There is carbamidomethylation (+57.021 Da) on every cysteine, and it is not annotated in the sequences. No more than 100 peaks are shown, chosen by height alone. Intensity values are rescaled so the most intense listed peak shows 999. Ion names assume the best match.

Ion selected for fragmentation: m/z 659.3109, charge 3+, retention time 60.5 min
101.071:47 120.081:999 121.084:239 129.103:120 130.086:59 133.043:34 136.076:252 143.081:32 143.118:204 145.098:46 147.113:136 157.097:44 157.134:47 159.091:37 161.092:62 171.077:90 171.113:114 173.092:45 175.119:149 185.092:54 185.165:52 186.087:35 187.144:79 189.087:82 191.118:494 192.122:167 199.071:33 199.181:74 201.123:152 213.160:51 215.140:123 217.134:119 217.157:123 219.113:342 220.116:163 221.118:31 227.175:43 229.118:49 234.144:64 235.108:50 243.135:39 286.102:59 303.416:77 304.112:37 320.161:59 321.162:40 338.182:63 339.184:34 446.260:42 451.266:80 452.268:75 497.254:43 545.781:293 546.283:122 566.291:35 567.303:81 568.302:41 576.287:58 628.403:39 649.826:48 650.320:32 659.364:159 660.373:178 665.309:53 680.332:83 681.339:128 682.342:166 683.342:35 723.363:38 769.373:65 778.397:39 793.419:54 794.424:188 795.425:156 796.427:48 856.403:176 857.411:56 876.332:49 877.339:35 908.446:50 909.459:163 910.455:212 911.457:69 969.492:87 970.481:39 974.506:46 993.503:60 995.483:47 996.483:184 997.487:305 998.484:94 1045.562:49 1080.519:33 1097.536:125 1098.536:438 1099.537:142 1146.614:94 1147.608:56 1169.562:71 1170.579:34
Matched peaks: 101.071 is a1, 129.103 is y1-H2O, 130.086 is y1-NH3, 133.043 is imm(C(cam)), 136.076 is imm(Y), 147.113 is y1, 186.087 is b2, 234.144 is y2, 665.309 is y6-NH3, 682.342 is y6, 683.342 is y6 iso1, 769.373 is y7, 856.403 is y8, 857.411 is y8 iso1, 876.332 is b9-H2O, 877.339 is b9-H2O iso1, 969.492 is y9
Suggested sequence: QGASGMCTTLISSN[Deamidated]GYLSK
Estimated confidence: good, 85%
Modified residues: deamidation on N14; Theoretical neutral mass: 1974.9027 Da; Error: +4.1 ppm; Protein match: Polymeric immunoglobulin receptor (Pigr, O70570); Location: 58-76; Species: Mus musculus; Stretches of unproven order: Q1-G2, A3-L10, N14-L17

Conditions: The study covers Homo sapiens and Mus musculus. Protease for the digest: trypsin. Fragment ions were generated by HCD.